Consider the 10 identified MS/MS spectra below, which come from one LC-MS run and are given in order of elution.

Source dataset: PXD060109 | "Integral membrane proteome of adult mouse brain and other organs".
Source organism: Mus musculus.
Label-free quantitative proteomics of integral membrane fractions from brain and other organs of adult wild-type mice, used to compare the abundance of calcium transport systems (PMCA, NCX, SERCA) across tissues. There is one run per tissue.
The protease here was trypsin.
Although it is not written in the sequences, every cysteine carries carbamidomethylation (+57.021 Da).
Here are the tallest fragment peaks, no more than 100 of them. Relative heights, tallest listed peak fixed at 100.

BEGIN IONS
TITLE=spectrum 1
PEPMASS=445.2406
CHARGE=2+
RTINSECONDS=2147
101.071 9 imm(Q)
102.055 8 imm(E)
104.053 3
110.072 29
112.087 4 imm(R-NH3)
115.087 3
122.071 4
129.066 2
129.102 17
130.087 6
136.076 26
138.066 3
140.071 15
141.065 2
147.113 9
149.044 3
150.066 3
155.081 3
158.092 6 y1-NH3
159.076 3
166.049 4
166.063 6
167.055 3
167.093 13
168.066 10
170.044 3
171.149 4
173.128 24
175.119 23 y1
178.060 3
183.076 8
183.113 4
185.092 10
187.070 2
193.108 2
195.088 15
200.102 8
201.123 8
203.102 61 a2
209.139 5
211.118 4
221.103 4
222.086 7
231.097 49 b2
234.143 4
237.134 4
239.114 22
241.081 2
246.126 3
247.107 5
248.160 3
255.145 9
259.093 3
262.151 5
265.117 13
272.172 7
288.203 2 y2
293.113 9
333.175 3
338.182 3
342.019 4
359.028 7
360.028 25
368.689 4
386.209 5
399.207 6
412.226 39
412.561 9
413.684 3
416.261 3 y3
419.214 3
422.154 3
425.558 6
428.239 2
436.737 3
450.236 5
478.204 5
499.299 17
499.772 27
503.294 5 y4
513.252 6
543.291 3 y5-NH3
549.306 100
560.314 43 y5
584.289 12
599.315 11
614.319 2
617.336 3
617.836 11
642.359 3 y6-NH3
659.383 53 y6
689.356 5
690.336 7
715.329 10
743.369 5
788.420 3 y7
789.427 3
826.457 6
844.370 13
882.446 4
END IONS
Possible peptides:
* TEVGSQLR (confidence 99%)
Likely interfering peptide: AQYEEMANHSR (3+, m/z 445.86): b2 200.10, y2 262.15, y3 399.21, y4 513.25, y5 584.29, y6 715.33, y7 844.37

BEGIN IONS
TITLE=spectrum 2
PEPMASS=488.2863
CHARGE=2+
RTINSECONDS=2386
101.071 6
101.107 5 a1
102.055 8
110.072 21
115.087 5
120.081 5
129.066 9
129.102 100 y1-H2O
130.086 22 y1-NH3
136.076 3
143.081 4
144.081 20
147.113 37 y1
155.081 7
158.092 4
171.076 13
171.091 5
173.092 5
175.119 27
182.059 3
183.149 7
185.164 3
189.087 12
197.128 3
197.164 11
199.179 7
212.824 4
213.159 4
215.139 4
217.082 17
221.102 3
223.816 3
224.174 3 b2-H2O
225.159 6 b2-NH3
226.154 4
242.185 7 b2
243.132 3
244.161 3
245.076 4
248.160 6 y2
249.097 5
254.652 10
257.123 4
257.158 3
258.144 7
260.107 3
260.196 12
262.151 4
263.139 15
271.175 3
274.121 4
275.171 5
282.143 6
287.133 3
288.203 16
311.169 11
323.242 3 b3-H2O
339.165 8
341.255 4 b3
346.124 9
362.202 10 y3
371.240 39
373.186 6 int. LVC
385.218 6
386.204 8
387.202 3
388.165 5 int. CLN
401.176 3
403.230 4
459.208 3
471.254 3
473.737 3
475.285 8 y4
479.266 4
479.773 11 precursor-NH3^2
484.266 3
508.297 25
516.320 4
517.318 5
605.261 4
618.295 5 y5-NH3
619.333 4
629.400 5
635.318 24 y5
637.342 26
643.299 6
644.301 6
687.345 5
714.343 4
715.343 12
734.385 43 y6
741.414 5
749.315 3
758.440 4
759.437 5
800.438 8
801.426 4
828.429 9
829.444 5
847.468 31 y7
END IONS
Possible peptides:
* KLVCLNTK (confidence 99%)
Likely interfering peptide: TDELIQQK (2+, m/z 487.76): b2 217.08, y2 275.17, b3 346.12, y3 403.23, b4 459.21, y5 629.40, y6 758.44

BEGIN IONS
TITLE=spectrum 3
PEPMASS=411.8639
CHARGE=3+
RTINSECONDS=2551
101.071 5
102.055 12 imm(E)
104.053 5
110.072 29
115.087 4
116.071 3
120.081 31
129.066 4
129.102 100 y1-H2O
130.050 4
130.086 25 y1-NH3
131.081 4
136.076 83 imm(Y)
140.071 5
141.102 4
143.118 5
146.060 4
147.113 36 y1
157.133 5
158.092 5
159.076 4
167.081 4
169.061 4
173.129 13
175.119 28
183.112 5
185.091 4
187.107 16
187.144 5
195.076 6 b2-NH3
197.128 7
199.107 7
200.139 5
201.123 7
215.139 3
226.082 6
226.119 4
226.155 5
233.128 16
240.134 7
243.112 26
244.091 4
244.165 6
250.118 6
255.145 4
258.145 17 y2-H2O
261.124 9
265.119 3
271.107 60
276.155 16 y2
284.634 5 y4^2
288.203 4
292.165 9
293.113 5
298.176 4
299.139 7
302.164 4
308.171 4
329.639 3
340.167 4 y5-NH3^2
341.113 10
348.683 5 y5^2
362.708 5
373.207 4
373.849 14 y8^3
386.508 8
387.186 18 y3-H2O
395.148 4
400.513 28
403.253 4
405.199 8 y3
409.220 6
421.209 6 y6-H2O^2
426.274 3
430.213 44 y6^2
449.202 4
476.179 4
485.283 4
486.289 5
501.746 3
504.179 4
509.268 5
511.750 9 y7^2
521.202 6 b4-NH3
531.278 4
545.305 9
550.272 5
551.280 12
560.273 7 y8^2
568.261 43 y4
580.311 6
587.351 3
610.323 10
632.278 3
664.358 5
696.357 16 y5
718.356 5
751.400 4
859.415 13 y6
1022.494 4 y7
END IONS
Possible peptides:
* NPYYKYEEK (confidence 99%)

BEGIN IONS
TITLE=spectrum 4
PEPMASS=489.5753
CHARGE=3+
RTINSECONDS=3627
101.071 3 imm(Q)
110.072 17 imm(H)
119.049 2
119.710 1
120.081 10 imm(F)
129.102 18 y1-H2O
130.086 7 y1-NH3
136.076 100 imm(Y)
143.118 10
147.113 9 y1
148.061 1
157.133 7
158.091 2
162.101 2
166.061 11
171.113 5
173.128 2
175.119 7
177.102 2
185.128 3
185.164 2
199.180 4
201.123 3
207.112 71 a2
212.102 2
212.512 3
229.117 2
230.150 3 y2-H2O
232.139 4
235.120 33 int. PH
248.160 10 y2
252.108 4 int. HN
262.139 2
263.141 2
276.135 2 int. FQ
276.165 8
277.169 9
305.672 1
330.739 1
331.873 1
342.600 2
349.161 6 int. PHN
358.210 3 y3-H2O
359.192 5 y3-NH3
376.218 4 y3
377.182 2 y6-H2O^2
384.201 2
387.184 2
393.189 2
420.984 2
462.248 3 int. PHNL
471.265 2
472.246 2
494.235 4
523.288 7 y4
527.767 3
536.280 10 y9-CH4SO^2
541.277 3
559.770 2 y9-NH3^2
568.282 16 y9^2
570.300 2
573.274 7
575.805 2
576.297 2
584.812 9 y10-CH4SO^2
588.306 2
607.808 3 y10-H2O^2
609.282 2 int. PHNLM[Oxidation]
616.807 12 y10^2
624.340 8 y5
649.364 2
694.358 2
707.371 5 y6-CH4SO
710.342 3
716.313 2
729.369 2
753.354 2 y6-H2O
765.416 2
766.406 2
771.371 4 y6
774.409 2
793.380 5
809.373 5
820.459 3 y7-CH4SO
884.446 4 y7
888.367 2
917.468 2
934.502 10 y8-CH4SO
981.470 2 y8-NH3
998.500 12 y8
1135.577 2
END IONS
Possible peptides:
* AYPHNLM[Oxidation]TFQTK (confidence 99%)

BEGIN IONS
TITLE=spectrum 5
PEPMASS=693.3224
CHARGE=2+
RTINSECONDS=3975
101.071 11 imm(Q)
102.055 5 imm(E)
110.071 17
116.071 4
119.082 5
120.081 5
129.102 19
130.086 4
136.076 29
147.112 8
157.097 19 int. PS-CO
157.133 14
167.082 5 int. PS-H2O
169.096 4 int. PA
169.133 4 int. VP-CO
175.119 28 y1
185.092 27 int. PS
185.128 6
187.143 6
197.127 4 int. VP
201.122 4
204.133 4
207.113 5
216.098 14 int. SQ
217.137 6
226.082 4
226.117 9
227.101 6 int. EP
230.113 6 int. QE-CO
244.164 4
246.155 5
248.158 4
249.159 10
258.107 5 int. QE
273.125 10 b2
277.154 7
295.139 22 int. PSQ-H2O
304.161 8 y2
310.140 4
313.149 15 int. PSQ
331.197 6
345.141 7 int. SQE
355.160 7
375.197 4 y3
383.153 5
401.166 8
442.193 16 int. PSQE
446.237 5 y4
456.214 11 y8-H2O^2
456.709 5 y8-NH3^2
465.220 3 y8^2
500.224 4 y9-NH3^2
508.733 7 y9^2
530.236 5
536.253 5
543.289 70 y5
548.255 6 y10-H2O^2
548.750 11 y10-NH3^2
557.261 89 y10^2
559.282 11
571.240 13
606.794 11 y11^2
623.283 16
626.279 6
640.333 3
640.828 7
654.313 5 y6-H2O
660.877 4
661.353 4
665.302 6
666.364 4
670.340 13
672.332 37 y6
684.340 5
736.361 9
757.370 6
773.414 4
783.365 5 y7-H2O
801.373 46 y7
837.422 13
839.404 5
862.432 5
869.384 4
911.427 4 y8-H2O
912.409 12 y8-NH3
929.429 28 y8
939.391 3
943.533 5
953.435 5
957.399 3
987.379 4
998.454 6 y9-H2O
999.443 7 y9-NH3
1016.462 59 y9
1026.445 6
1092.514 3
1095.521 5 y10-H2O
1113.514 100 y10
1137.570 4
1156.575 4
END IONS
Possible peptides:
* [Acetyl]-MVPSQEEPAAER (confidence 99%)

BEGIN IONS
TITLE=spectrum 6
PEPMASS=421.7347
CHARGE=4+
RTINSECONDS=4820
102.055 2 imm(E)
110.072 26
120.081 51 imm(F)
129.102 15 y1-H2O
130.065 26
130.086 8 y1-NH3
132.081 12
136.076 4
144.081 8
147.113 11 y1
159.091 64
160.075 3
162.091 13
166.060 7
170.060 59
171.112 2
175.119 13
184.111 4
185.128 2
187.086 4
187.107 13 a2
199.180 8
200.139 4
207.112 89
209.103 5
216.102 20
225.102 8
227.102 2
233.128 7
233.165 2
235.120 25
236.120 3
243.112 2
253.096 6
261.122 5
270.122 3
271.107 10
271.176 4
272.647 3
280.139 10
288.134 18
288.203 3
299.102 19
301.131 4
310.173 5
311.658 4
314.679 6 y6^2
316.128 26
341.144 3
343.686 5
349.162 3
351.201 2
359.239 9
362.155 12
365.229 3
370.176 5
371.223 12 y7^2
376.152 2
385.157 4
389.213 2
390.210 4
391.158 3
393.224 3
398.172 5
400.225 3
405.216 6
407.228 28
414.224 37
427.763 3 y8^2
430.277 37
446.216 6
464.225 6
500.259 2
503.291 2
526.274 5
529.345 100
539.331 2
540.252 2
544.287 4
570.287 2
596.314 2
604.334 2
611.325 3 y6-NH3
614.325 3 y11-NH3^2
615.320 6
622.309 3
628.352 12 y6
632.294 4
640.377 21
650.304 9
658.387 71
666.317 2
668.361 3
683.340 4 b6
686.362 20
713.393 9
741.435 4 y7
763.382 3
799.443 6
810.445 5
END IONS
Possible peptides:
* DVKPENFLIGRPGNK (confidence 90%)
Likely interfering peptide: SFPHAGTWLAAHPYK (4+, m/z 421.47): y2 310.17, y3 407.23, b5 540.25, y4 544.29, y5 615.32, y6 686.36, y7 799.44

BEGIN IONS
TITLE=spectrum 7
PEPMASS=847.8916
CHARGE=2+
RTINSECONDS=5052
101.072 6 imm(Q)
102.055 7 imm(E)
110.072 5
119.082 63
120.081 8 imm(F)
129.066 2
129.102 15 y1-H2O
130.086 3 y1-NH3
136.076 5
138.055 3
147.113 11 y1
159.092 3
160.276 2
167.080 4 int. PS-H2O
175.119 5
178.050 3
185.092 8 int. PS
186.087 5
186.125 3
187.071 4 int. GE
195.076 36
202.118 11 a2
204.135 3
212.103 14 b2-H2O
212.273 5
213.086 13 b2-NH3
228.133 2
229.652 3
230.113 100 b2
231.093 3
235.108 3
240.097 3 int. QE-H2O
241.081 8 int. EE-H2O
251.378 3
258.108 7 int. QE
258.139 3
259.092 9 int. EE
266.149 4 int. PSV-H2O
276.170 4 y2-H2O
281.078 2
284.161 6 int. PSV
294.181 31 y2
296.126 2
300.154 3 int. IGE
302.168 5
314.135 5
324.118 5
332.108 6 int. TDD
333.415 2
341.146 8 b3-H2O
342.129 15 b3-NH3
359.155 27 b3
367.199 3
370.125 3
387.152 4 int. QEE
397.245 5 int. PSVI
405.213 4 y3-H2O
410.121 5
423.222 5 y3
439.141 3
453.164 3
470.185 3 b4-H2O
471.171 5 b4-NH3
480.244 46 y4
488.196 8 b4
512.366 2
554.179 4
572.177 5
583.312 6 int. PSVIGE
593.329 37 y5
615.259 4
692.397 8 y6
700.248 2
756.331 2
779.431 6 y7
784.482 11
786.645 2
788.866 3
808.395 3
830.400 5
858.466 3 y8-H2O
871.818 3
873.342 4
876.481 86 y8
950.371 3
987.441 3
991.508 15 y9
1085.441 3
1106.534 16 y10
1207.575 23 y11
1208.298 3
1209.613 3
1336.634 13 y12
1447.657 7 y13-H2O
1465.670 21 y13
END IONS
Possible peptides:
* TQEETDDPSVIGEFK (confidence 99%)

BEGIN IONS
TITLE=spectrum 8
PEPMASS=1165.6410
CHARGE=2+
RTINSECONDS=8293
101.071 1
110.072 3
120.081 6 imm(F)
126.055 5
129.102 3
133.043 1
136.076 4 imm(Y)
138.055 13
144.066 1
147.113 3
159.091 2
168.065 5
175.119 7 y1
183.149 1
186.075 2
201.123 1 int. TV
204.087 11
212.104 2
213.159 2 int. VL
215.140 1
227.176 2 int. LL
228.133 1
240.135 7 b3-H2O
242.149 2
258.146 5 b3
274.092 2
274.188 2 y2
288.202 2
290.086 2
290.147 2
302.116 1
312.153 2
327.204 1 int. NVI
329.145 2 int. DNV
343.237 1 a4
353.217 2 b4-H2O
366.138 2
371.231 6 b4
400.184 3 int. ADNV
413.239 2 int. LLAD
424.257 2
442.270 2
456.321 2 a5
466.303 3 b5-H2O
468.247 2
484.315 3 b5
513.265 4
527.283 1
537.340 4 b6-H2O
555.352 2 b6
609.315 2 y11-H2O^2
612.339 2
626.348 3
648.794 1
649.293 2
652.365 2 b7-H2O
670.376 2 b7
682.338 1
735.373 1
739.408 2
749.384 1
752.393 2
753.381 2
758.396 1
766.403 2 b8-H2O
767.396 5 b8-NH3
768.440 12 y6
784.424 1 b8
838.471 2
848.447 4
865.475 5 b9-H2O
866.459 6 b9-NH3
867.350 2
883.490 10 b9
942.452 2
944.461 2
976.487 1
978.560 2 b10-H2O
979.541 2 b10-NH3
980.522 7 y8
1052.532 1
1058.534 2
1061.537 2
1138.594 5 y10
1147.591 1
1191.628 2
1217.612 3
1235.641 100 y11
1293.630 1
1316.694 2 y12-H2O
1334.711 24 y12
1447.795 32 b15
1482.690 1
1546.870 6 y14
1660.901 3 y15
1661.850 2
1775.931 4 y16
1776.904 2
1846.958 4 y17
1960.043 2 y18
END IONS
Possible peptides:
* GTVLLADNVIVPGTPDFLAYVR (confidence 99%)

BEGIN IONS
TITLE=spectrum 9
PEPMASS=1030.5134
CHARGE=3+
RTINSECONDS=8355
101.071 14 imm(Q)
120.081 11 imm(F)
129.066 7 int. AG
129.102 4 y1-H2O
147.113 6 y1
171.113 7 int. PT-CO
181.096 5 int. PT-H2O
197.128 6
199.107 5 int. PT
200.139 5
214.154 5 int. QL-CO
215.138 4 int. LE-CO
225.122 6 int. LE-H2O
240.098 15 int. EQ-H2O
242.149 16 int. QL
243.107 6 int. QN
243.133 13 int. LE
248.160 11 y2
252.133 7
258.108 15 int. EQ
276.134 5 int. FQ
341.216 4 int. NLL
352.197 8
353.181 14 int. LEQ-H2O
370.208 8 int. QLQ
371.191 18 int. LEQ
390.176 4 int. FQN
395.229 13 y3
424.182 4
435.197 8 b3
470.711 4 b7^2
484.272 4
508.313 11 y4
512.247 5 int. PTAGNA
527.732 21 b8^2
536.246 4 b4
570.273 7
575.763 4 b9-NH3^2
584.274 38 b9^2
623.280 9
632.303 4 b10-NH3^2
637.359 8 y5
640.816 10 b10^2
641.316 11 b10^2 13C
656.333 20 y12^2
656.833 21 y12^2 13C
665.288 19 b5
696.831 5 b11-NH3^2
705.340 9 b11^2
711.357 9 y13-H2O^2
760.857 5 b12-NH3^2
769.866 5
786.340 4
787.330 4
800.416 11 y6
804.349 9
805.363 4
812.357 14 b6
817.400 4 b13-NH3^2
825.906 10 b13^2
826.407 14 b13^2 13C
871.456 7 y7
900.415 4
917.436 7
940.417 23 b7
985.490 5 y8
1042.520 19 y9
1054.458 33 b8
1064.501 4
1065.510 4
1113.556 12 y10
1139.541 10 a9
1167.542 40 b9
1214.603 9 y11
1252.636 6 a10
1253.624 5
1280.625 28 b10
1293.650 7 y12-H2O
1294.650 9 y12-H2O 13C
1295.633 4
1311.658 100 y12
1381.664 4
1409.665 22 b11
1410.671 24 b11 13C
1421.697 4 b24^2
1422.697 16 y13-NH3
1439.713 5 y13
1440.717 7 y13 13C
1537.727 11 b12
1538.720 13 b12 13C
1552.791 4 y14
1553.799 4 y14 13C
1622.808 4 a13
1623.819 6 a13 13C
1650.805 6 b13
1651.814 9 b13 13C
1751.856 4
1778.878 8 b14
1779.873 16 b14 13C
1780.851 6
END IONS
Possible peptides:
* RYDTEFQNLLEQLQPTAGNAYELFTK (confidence 99%)

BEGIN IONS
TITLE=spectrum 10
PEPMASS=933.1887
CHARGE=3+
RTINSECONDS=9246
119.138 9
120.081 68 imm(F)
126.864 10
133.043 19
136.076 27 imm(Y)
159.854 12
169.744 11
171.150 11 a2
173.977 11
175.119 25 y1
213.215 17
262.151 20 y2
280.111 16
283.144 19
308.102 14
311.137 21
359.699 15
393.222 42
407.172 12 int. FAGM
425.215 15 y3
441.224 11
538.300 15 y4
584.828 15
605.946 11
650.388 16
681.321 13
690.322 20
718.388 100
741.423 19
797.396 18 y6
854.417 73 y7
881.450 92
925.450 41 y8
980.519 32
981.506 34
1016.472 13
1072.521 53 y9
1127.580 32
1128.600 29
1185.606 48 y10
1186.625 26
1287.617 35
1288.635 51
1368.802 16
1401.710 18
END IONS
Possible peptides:
* VVGTGTSLALSSLLSLLLFAGMQIYSR (confidence 90%)